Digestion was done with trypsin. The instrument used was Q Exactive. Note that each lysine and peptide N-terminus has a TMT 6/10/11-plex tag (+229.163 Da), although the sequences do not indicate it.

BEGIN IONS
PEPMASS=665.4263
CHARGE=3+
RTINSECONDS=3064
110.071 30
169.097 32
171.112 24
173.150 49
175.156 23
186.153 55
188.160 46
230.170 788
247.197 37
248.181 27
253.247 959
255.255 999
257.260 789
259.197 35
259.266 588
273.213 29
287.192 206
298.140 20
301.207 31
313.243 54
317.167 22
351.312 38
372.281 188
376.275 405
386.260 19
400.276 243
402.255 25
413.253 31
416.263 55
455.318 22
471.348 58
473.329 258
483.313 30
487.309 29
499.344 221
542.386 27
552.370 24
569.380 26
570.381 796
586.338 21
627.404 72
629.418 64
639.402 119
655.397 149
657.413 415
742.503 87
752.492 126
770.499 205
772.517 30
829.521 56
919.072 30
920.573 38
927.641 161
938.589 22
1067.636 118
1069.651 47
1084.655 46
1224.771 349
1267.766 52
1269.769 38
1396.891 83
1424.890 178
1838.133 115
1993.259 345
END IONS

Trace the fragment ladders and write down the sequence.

Precursor m/z 665.4263, charge 3+, neutral mass 1993.257 Da.

y ladder as read from the C-terminus, with water plus a proton (19.018) as the base:
y1 376.275: +357.257 = K(+229.16)
y2 473.329: +97.054 = P
y4 927.641: +454.312 = maybe K(+229.16) + P; order not shown
y(n) 1224.771: +297.130 = an unread stretch
Last y ion to MH+: 769.49 = an unread stretch

b ladder, read from the N-terminal end, beginning with a proton (1.007):
b1 287.192: +286.185 = G with the terminal +229.16
b2 400.276: +113.084 = L/I
b3 499.344: +99.068 = V
b4 570.381: +71.037 = A
b5 657.413: +87.032 = S
b6 770.499: +113.086 = L/I
b8 938.589: +168.090 = maybe A + P; order not shown
b9 1067.636: +129.047 = E
b10 1424.890: +357.254 = K(+229.16)
From the final b ion to the full peptide (MH+, water subtracted): 551.36 = an unread stretch

Across the two ladders, b 1424.890 to the complement of y 473.329: 97.05 = P

These steps get as far as GLVASL{168.090}EKPPK, leaving the gaps open. Read L as L or I.

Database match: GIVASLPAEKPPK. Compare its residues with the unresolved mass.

- PA: calculated 168.090, observed 168.090
Its calculated mass is 1993.254 Da, and the precursor gives 1993.257.

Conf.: 99%
Explained peaks: b(4) 570.38, intact tag 230.17, b(5) 657.41, y(1) 376.28, y(7) 1224.77, y(2) 473.33, b(2) 400.28, b(3) 499.34, b(1) 287.19, b(6) 770.50, a(2) 372.28, b(10) 1424.89, y(4) 927.64, PAEK internal 655.40, b(6)-H2O 752.49, b(5)-H2O 639.40, b(9) 1067.64, a(6) 742.50, a(10) 1396.89, a(5) 629.42, a(3) 471.35, b(8)-H2O 920.57, a(1) 259.20, PA internal 169.10, EK internal 487.31, a(4) 542.39, b(4)-H2O 552.37, VA internal 171.11, b(8) 938.59, y(2)-H2O 455.32, PAE internal 298.14